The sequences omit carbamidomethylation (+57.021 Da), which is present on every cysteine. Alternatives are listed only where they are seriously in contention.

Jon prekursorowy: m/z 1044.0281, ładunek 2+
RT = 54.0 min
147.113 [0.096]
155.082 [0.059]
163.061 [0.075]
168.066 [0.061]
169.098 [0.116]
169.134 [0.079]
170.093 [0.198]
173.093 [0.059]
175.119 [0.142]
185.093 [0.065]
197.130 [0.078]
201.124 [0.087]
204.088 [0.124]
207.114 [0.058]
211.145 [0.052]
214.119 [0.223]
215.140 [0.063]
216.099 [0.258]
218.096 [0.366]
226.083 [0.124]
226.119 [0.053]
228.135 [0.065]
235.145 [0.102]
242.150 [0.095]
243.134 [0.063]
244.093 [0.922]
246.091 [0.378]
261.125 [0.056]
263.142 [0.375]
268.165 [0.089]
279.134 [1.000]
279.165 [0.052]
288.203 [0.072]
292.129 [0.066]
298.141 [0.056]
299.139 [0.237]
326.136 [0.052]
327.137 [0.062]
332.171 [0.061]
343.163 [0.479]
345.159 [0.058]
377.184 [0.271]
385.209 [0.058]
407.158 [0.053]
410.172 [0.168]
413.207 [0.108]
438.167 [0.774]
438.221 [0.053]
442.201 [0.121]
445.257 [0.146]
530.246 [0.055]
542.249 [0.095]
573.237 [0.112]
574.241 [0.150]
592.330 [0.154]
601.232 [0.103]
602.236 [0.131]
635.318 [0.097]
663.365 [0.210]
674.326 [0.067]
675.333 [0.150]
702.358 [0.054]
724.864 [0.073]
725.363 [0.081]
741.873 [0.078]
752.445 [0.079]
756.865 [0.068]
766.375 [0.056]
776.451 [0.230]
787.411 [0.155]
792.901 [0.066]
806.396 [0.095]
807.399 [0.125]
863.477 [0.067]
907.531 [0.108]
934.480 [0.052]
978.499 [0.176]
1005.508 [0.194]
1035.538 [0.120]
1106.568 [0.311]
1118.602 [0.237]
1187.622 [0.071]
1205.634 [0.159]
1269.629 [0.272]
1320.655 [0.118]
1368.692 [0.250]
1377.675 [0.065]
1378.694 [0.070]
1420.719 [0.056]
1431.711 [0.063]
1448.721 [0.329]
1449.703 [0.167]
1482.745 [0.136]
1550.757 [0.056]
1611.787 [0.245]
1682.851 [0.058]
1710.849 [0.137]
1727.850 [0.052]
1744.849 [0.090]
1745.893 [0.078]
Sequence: NEVPPHIFAISDGAYVNML - near certain, 99%
Calculated monoisotopic mass: 2086.0194 Da
Precursor error: +10.7 ppm
Share of listed intensity explained: 36%
Termini: one end was not made by the enzyme
Fragment matches:
- y2, 263.142
- y3, 377.184
- y14, 1550.757
- b2, 244.093
- b3, 343.163
- b6, 674.326
- b7, 787.411
- b8, 934.480
- b9, 1005.508
- b10, 1118.602
- b11, 1205.634
- b12, 1320.655
- b13, 1377.675
- b14, 1448.721
- b14^2, 724.864
- b15, 1611.787
- b15^2, 806.396
- b16, 1710.849
- y16-NH3, 1727.850
- b2-H2O, 226.083
- b3-NH3, 326.136
- b11-H2O, 1187.622
- a2, 216.099
- a14, 1420.719
- a16, 1682.851
- int(GAY), 292.129
- int(PPH), 332.171
- int(VNM), 345.159
- int(DGAY), 407.158
- int(PPHI), 445.257
- int(PPHIFA), 663.365
- b14^2 13C, 725.363

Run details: Conditions of this sample: material: dried whole insect powder. The peptides come from proteins digested with trypsin. Data acquired on Q Exactive HF.